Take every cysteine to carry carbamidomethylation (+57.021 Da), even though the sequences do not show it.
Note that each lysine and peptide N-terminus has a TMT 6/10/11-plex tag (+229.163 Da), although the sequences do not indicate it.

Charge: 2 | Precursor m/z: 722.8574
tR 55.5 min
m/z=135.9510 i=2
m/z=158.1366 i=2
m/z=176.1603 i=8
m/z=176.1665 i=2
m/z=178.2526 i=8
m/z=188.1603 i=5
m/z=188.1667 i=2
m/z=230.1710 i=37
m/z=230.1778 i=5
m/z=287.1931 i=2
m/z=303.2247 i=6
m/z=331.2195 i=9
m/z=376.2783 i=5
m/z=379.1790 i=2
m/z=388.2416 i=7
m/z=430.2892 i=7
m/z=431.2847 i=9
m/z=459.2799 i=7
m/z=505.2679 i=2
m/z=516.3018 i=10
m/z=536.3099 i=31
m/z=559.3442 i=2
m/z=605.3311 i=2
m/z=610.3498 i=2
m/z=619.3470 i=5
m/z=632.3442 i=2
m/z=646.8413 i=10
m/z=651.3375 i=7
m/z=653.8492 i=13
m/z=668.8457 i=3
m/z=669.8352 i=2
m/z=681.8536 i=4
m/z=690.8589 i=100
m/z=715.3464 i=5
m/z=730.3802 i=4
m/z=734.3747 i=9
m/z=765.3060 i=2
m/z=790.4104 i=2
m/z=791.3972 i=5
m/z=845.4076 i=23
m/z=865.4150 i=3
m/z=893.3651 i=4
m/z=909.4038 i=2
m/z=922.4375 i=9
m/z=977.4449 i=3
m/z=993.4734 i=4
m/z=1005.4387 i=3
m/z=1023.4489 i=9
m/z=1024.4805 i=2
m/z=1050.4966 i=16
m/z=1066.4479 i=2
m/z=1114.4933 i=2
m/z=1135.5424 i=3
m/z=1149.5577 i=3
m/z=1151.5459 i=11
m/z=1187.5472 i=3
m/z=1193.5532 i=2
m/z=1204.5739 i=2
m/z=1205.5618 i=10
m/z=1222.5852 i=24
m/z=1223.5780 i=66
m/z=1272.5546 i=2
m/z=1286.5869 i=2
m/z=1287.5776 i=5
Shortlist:
1. TGAGMM(ox)DCK (50%)
2. TGAGM(ox)MDCK (45%)
From protein: Elongation factor Ts (tsf, B8FRG4); Position in protein: 16-24
Explained peaks, taking the likeliest candidate: 230.17: cleaved tag; 303.22: a1; 331.22: b1; 376.28: y1; 388.24: b2; 431.28: a3; 459.28: b3; 516.30: b4; 536.31: y2; 651.34: y3; 690.86: parent-CH4SO++; 730.38: b6-CH4SO; 734.37: y4-CH4SO; 845.41: b7-CH4SO; 865.42: y5-CH4SO; 909.40: b7; 922.44: y6-CH4SO; 993.47: y7-CH4SO; 1005.44: b8-CH4SO; 1050.50: y8-CH4SO; 1114.49: y8

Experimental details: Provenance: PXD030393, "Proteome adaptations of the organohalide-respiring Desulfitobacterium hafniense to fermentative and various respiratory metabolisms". The sample was sourced from Desulfitobacterium hafniense DCB-2. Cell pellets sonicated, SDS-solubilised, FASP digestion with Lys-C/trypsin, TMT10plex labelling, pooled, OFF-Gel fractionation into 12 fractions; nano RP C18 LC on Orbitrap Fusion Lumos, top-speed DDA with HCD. Sample details: strain: DCB-2; material: cells; extract: OFF-Gel peptide fraction; fraction: 06. Protease used: trypsin. Fragment spectra were generated by HCD and measured on Orbitrap Fusion Lumos.